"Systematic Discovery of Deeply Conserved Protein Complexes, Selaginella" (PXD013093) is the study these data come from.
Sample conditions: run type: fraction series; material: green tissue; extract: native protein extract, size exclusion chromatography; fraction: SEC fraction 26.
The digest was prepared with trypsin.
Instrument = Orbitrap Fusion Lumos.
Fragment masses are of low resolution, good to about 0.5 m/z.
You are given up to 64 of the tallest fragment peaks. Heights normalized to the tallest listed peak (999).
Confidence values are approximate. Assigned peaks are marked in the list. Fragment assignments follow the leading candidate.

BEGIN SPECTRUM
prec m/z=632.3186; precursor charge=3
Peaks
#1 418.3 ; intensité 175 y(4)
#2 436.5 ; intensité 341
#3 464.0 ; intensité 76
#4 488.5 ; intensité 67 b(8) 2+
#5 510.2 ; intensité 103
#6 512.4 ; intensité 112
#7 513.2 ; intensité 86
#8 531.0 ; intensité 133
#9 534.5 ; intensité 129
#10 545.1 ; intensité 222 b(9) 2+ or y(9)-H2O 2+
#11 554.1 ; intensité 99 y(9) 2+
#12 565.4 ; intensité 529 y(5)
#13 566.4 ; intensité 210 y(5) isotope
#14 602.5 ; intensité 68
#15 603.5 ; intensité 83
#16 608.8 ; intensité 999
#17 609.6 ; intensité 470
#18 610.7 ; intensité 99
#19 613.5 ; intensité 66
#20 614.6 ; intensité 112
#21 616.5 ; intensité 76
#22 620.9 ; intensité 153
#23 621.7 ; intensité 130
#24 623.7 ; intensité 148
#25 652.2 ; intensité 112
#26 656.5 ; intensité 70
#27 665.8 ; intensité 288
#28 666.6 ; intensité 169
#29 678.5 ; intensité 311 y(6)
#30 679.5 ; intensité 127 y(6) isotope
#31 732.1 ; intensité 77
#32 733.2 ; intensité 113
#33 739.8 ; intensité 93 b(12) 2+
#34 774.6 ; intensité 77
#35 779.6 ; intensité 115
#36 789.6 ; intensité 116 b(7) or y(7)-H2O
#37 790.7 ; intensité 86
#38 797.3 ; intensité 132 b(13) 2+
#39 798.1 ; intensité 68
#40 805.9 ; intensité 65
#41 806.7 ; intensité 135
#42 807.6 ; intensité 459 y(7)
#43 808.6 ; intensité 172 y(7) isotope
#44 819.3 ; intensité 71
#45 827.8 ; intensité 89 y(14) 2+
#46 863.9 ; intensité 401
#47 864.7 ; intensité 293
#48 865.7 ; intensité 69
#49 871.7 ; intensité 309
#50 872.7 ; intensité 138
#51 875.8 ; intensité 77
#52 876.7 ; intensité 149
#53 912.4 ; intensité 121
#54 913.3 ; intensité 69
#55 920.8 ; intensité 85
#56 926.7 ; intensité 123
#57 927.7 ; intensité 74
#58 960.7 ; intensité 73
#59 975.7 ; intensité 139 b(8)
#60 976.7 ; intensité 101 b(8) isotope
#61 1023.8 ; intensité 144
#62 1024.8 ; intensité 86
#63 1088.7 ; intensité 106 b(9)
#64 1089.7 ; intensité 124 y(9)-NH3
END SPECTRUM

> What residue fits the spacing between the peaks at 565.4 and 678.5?
The gap equals 113.1 and corresponds to leucine or isoleucine (L/I), which has a residue mass of 113.1.

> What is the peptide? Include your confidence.
IKDPDGYWIEIFDAGR (0.99)

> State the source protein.
Lactoylglutathione lyase (SELMODRAFT_124320, D8STA0), residues 162 to 177; it is shared, with other genes numbering 1.

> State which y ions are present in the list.
y4, y5, y6, y7, y9 and y14.

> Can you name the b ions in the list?
b8, b9, b12 and b13.